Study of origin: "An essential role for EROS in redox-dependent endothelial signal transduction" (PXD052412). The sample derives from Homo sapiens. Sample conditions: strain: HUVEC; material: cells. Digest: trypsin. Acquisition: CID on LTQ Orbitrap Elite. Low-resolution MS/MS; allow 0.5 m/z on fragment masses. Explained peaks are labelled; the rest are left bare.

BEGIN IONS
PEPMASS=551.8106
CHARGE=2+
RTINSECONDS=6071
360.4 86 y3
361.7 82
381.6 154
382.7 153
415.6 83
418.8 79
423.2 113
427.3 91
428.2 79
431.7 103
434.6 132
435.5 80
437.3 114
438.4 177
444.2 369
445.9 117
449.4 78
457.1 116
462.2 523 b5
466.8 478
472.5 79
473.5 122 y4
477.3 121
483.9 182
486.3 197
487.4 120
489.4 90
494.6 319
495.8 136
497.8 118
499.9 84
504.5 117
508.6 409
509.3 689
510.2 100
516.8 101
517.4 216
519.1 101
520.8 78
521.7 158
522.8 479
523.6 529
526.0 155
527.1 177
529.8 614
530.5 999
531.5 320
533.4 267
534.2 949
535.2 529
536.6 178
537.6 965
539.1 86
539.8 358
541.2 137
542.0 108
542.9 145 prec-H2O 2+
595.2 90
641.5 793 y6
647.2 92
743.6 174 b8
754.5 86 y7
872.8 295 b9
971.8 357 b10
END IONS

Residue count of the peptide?
11 residues long.

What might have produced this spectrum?
GFGSLPALEVL - 99%